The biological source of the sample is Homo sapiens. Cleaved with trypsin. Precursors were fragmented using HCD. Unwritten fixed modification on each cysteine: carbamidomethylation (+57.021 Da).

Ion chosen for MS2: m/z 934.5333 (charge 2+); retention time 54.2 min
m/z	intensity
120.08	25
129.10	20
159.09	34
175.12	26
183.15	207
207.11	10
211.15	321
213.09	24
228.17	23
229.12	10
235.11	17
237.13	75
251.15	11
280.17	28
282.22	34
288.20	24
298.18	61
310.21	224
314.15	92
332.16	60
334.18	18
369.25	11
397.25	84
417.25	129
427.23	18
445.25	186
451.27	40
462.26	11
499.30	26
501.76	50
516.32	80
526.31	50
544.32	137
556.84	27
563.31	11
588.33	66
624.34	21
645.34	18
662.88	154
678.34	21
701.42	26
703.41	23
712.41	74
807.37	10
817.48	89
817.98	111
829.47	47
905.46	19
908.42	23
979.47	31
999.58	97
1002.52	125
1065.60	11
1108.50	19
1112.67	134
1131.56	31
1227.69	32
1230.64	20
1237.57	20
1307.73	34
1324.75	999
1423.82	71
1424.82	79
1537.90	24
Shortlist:
#1 FSPIVPDLGLQIHYLR (prob. 99%)
Molecular formula: C89H138N22O22; Precursor mass error: +8.8 ppm; Backbone bonds with an ion: 13 of 15; Source protein: E3 ubiquitin-protein ligase RNF123 (RNF123, Q5XPI4); Protein positions: 391-406; Organism: Homo sapiens; Precursor neutral mass: 1867.052 Da; Order not fixed by the main ion series: F1-S2, G9-L10
Annotation: imm. F = 120.08, y_1 = 175.12, internal PI-CO = 183.15, a_2 = 207.11, internal PI = 211.15, internal PD = 213.09, internal DL = 229.12, b_2 = 235.11, internal IH = 251.15, internal SPI-H2O = 280.17, y_2 = 288.20, internal SPI = 298.18, internal PIV = 310.21, b_3-H2O = 314.15, b_3 = 332.16, internal SPIV = 397.25, a_4 = 417.25, b_4-H2O = 427.23, b_4 = 445.25, y_3 = 451.27, a_5 = 516.32, b_5-H2O = 526.31, b_5 = 544.32, y_9^2 = 556.84, y_4 = 588.33, internal PDLGLQ = 624.34, y_11^2 = 662.88, y_5 = 701.42, y_12-H2O^2 = 703.41, y_12^2 = 712.41, y_14^2 = 817.48, y_14^2+i = 817.98, y_6 = 829.47, y_8 = 999.58, y_9 = 1112.67, y_10 = 1227.69, y_11-NH3 = 1307.73, y_11 = 1324.75, y_12 = 1423.82, y_12+i = 1424.82